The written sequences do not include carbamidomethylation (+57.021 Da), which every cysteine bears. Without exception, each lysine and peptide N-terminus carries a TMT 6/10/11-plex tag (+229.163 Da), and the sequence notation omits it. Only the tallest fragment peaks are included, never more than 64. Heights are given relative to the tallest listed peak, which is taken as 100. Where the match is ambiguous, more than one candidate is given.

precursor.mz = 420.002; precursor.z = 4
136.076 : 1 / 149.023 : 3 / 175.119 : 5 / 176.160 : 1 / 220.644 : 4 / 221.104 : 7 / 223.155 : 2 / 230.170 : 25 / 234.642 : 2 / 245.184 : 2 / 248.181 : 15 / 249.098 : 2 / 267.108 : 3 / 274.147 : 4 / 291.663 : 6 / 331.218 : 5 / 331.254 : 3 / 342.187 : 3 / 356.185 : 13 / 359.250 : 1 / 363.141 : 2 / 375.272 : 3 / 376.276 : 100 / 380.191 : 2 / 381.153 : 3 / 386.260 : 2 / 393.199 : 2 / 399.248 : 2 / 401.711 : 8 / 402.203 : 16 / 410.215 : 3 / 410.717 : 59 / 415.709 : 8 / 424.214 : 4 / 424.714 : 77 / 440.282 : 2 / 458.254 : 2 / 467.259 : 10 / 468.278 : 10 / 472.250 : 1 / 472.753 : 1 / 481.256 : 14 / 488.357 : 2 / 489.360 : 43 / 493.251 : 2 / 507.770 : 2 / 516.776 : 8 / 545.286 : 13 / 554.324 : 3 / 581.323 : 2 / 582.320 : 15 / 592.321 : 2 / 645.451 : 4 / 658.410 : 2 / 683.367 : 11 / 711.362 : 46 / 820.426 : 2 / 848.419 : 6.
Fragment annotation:
mz,ion
376.276,y1
424.714,b5++
711.362,b4
489.360,y2
230.170,tag ion
582.320,b3
481.256,b6++
356.185,b4++
545.286,b8++
683.367,a4
468.278,b2
516.776,b7++
415.709,b5-H2O++
291.663,b3++
848.419,b5
331.218,b1
645.451,y4
267.108,int EH
381.153,int HNE
554.324,a3
249.098,int EH-H2O
234.642,b2++
507.770,b7-H2O++
440.282,a2
245.184,y2++
820.426,a5
363.141,int HNE-H2O
380.191,int EHL
359.250,y1-NH3
472.753,b6-H2O++ isotope
472.250,b6-H2O++
Candidate: THNEHLAGVLK, probability 0.99
Explained intensity: 72%
Bonds covered: 10 of 10
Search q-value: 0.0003
Protein match: Transcription initiation factor IIE subunit beta (GTF2E2, P29084)
Position in protein: 272-282
Organism: Homo sapiens
Order not shown by the fragments: none

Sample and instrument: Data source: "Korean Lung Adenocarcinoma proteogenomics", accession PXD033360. The sample derives from Homo sapiens. Sample conditions: material: lung tissue; clinical group: never-smoker lung adenocarcinoma without EGFR or ALK alteration; extract: tryptic peptides, high-pH reversed-phase fraction, global proteome; fraction: 22. Proteolytic enzyme: trypsin. MS/MS on Q Exactive, fragmentation by HCD.